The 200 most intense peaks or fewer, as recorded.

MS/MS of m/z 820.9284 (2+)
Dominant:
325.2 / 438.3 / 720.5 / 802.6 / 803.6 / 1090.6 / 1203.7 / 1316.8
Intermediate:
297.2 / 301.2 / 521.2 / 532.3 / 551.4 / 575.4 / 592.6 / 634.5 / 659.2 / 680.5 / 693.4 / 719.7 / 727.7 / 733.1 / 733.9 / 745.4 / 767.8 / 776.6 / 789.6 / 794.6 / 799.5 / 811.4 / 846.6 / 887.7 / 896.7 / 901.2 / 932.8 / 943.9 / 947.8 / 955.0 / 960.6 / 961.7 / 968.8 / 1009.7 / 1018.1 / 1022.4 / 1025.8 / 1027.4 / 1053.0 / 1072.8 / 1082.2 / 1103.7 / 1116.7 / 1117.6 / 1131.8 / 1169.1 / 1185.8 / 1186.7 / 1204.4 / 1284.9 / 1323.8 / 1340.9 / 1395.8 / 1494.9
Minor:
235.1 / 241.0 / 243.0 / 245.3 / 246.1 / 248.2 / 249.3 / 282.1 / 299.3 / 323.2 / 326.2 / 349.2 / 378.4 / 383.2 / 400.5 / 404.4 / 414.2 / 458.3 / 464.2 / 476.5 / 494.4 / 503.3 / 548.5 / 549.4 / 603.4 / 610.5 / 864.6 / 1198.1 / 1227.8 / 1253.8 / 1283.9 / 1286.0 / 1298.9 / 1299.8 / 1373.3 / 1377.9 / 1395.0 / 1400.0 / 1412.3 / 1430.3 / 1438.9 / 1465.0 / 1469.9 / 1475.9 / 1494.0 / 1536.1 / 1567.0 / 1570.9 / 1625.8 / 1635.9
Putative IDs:
1. [Delta:H(2)C(2)]-NALIIEDTGDNNVVK, probability 90%
Modified residues: an acetaldehyde adduct on the N-terminus | Monoisotopic mass: 1639.8417 Da | Mass error: +0.3 ppm | Cleavages seen: 8 of 14 | Organism: Staphylococcus aureus | Precursor neutral mass: 1639.842 Da | Order taken from the database: N1-L3, G9-V13
Peaks accounted for:
325.2	b3
438.3	b4
551.4	b5
680.5	b6
745.4	y7
846.6	y8
896.7	b8
961.7	y9
1090.6	y10
1185.8	y11-18
1203.7	y11
1316.8	y12
1377.9	b13-18
1395.8	b13
1494.9	b14

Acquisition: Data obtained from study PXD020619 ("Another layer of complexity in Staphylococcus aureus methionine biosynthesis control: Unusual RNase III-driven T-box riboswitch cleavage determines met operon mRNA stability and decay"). The sample material stems from Staphylococcus aureus subsp. aureus str. Newman. Experimental condition: strain: Newman; material: cells; medium: chemically defined medium without methionine; treatment: methionine addition after methionine deprivation; dose: 10 mM methionine. The sample was digested using trypsin. Fragments were measured at unit resolution, so match them within 0.5 m/z.